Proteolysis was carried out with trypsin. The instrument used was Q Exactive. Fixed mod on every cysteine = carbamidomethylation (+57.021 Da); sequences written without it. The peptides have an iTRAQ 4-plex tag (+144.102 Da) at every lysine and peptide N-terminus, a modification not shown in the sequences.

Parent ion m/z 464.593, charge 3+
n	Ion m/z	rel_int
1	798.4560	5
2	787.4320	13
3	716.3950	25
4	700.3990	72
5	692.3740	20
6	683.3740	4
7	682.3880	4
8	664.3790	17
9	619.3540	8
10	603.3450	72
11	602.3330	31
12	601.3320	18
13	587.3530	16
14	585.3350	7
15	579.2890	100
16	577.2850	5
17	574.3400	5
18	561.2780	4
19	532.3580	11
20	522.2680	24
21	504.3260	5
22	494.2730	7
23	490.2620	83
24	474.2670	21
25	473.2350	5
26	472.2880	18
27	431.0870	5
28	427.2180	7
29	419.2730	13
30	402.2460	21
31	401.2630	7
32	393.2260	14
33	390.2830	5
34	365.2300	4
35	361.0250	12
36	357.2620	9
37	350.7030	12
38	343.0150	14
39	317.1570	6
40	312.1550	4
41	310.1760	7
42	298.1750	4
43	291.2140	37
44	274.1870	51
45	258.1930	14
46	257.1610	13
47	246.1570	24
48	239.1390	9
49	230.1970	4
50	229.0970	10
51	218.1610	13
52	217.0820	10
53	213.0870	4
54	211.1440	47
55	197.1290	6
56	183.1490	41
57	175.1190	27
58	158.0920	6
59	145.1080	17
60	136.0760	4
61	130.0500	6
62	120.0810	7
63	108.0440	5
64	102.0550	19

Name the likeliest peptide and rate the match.
TFEGLPLSEVR, 0.99

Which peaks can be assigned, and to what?
* 579.29 = b4
* 490.26 = y4
* 603.35 = y5
* 700.40 = y6
* 274.19 = y2
* 211.14 = int(LP)
* 183.15 = int(LP-CO)
* 175.12 = y1
* 522.27 = b3
* 246.16 = b1
* 692.37 = b5
* 102.06 = imm(E)
* 145.11 = tag ion
* 664.38 = a5
* 393.23 = b2
* 218.16 = a1
* 257.16 = y2-NH3
* 350.70 = y6^2
* 217.08 = int(SE)
* 494.27 = a3
* 585.34 = y5-H2O
* 120.08 = imm(F)
* 427.22 = int(PLSE)
* 158.09 = y1-NH3
* 473.24 = y4-NH3
* 365.23 = a2
* 561.28 = b4-H2O
* 298.18 = int(PLS)
* 683.37 = y6-NH3
* 682.39 = y6-H2O